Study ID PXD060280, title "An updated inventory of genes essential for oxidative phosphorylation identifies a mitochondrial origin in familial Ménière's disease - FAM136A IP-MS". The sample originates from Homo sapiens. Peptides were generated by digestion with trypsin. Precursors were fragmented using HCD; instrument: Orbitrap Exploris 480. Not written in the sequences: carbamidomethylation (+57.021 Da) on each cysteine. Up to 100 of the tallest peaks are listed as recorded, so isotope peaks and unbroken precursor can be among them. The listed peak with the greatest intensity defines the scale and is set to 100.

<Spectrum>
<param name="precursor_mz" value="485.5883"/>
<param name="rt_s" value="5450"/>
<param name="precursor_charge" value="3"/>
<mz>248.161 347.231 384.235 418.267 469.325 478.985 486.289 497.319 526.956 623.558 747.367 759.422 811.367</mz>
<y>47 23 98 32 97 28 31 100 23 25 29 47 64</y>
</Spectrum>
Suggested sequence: RLNIFDM(ox)MAVTK [50%]; else RLNIFDMM(ox)AVTK [50%]
The fragments leave the site open.
Observed mass: 1453.743 Da
Interpreted peaks, assuming the first:
ion	m/z
b4	497.32
b3	384.24
a4	469.33
y7	811.37
y2	248.16
b6	759.42
y4	418.27
y3	347.23